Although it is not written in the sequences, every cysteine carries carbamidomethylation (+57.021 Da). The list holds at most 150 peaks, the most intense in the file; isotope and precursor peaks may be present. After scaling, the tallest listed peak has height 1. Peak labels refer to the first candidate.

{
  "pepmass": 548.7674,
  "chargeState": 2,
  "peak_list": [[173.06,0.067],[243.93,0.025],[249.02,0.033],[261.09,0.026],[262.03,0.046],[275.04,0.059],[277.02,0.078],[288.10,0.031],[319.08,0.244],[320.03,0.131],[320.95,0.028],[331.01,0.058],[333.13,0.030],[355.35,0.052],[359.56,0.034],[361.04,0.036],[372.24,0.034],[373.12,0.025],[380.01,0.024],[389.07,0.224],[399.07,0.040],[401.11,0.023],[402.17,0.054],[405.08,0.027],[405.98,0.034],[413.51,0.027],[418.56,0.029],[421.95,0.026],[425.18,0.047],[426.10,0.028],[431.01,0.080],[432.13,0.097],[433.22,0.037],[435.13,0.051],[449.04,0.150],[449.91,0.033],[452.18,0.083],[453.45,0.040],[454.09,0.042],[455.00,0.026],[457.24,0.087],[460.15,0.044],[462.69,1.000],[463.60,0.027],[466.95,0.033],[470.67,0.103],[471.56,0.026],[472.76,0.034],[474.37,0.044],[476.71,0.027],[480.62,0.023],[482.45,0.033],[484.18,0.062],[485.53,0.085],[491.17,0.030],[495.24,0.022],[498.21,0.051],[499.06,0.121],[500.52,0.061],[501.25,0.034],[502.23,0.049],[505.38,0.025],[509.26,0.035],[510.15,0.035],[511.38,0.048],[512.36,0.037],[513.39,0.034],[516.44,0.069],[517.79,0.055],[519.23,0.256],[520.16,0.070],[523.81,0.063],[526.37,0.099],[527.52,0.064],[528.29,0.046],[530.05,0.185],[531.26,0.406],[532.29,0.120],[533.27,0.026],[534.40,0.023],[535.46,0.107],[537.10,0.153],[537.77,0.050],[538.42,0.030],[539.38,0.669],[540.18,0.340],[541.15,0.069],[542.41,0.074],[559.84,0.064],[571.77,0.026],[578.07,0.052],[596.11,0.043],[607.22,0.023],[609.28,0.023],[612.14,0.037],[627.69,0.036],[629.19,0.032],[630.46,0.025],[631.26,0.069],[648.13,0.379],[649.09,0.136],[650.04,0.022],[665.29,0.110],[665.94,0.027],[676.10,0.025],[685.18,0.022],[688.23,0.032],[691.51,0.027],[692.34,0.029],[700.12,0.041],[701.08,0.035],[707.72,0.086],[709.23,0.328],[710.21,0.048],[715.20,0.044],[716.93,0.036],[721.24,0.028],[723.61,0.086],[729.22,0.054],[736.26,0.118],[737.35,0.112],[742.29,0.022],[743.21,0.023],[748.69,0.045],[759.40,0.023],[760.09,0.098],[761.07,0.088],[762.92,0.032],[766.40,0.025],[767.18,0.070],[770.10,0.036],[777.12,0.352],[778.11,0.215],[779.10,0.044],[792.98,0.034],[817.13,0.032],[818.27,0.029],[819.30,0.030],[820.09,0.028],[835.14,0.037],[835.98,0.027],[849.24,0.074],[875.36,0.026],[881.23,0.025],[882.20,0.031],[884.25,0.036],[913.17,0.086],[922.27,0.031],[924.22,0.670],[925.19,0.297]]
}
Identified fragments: [(262.03, "y2+"), (319.08, "y3+"), (432.13, "y4+"), (519.23, "y5+"), (648.13, "y6+"), (777.12, "y7+"), (389.07, "y7++"), (924.22, "y8+"), (462.69, "y8++"), (449.04, "b4+"), (578.07, "b5+"), (665.29, "b6+"), (922.27, "b9+"), (431.01, "b4-H2O+"), (760.09, "b7-H2O+ or y7-NH3+"), (539.38, "prec-H2O++"), (433.22, "y4+ isotope"), (449.91, "b4+ isotope"), (520.16, "y5+ isotope"), (649.09, "y6+ isotope"), (925.19, "y8+ isotope")]
Potential peptides:
1. TAFEESIGSR (99%)
PTMs: none | Calculated monoisotopic mass: 1095.5197 Da | Mass error: +0.5 ppm | Bonds covered: 8 of 9 | Protein: Chalcone isomerase domain-containing protein (KP509_20G092200, A0A8T2SLA4) | Residues: 192-201 | Observed mass: 1095.520 Da | Residues the ladder does not order: T1-A2

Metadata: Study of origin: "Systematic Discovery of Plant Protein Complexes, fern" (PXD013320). Sample source (organism): Ceratopteris richardii. Sample details: run type: fraction series; material: frond extract; extract: native extract, size exclusion chromatography. The peptides come from proteins digested with trypsin. The data come from Orbitrap Fusion. Expect fragment mass errors of up to 0.5 m/z.